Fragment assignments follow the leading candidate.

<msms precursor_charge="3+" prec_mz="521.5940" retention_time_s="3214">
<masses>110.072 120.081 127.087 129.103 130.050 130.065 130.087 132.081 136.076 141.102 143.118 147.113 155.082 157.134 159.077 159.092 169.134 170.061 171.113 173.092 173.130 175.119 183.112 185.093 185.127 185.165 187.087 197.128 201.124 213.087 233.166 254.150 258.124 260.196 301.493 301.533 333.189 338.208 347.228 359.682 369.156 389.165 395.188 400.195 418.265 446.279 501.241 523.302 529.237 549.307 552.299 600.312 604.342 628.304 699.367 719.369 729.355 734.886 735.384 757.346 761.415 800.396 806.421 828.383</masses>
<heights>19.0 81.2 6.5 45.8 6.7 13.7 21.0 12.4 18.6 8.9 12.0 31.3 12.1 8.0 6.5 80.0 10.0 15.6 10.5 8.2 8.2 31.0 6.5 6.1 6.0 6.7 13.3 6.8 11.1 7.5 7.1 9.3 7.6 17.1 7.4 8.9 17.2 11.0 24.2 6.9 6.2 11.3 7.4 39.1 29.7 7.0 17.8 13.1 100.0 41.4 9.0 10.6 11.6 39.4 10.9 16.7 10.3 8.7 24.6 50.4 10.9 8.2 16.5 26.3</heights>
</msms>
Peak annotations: y1-H2O at 129.103 | y1-NH3 at 130.087 | y1 at 147.113 | int AS at 159.077 | immonium W at 159.092 | y4-NH3++ at 201.124 | int AW at 258.124 | y2 at 260.196 | y3 at 347.228 | y6-NH3++ at 359.682 | int AWM at 389.165 | b3 at 400.195 | y4 at 418.265 | a4 at 501.241 | b4 at 529.237 | y5 at 549.307 | a5 at 600.312 | b5 at 628.304 | a6 at 729.355 | y6 at 735.384 | b6 at 757.346 | y7 at 806.421 | b7 at 828.383
Leading candidate: (cam)-RADEVEAWMASLK, probability 65%
Neutral mass: 1561.760 Da

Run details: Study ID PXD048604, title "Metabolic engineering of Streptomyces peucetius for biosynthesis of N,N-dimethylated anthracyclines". Derived from Streptomyces peucetius subsp. caesius. enzyme=trypsin. MS/MS on Q Exactive HF, fragmentation by HCD.